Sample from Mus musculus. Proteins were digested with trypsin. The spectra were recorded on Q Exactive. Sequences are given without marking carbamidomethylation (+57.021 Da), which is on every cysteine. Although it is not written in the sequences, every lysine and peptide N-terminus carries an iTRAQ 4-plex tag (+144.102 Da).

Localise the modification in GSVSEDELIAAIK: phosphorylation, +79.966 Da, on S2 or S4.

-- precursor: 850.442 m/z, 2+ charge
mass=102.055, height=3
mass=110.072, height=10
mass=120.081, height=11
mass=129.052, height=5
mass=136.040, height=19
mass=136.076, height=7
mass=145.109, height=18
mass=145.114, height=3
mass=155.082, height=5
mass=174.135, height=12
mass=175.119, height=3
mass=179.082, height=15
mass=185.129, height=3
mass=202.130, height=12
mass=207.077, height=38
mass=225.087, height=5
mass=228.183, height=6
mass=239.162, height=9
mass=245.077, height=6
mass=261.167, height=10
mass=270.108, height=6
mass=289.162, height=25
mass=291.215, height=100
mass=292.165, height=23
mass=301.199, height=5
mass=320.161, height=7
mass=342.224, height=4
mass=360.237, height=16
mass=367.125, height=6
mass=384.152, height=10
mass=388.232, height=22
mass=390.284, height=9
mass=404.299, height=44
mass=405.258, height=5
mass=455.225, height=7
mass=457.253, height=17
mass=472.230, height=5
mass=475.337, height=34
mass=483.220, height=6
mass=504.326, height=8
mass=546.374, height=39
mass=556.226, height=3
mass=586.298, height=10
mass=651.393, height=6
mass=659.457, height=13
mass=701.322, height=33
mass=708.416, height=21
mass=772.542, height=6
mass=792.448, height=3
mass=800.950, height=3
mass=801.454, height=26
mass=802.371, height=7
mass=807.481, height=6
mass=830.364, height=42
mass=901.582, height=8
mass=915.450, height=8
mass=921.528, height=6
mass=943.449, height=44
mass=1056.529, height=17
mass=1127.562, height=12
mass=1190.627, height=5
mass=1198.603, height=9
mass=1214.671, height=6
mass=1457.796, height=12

Agreement with b2 at 289.162 and b3 at 388.232 is found for S4 but not for S2. The modification lies on S4, hence GSVS[Phospho]EDELIAAIK.

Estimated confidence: 99%
Marked peaks: 102.055 immonium E; 145.109 whole tag; 174.135 a1; 185.129 IA internal; 202.130 b1; 245.077 ED internal; 261.167 a2; 289.162 b2; 291.215 y1; 360.237 a3; 388.232 b3; 404.299 y2; 457.253 b4-H3PO4; 475.337 y3; 546.374 y4; 586.298 b5-H3PO4; 659.457 y5; 701.322 b6-H3PO4; 772.542 y6; 801.454 prec-H3PO4++; 830.364 b7-H3PO4; 901.582 y7; 943.449 b8-H3PO4; 1056.529 b9-H3PO4; 1127.562 b10-H3PO4; 1198.603 b11-H3PO4; 1214.671 y10-H3PO4